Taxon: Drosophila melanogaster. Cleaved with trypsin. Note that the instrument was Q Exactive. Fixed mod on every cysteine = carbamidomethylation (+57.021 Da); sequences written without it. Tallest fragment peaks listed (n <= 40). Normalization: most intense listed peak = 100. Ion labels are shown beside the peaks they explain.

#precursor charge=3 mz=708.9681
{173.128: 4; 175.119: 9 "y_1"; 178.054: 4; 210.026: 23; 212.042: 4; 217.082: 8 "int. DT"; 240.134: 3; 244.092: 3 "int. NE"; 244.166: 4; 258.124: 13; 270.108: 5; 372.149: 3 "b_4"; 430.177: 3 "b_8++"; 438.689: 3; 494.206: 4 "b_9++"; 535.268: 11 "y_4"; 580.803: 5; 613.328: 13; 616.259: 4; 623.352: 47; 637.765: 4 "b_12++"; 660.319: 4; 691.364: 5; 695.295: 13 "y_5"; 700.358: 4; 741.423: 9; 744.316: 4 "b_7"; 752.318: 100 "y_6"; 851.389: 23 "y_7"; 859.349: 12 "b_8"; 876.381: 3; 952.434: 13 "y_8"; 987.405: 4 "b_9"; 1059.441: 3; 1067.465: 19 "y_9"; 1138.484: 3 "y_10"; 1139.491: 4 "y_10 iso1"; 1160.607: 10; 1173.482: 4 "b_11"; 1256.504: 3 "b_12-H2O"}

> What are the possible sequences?
AGNEKDEDQADTVGCCSLR
Match confidence: secure, 99%